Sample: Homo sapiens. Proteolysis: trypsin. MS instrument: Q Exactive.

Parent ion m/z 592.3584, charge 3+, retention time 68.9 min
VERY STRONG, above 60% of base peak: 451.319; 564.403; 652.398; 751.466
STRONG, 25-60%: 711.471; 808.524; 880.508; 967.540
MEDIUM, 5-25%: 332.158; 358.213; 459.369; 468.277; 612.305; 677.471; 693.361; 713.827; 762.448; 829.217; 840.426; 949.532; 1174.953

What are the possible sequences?
(+304.21)-YLAVESPFLK(+304.21), probability 99%

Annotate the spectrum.
- SPF internal, 332.158
- PFL internal, 358.213
- y1+, 451.319
- b1+, 468.277
- y2+, 564.403
- b3+, 652.398
- y3+, 711.471
- b4+, 751.466
- y4+, 808.524
- b5+, 880.508
- b6-H2O+, 949.532
- b6+, 967.540

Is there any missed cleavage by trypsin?
None were missed.

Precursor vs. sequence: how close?
Expected m/z 592.3581; deviation +0.4 ppm.